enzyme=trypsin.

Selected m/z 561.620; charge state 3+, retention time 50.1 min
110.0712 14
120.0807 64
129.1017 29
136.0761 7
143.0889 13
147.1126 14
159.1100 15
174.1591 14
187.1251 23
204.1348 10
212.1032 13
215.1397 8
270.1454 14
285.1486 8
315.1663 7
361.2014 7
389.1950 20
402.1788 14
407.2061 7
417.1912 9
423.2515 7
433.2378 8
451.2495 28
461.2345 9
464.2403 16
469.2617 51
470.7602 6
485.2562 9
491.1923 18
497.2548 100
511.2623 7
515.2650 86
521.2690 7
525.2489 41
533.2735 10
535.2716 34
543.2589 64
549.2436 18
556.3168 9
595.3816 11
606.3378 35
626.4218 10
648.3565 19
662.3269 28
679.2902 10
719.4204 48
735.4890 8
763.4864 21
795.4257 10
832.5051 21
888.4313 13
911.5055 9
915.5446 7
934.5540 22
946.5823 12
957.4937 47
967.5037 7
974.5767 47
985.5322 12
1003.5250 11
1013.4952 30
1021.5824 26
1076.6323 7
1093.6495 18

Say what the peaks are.
147.1126: y1 +K; 464.2403: y4 +STQ[+0.9840]; 535.2716: y5 +A; 648.3565: y6 +L; 795.4257: y7 +F; 511.2623: y9 2+ +PE; 402.1788: b3 +TYH; 549.2436: b4 +F; 662.3269: b5 +L; 888.4313: b7 +PE; 129.1017: y1-H2O; 1003.5250: y9-H2O; 110.0712: imm(H); 120.0807: imm(F); 136.0761: imm(Y)

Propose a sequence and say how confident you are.
1) TYHFLPEFLASTQ[+0.9840]K (highly likely)

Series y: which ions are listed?
y1, y4, y5, y6, y7 and y9.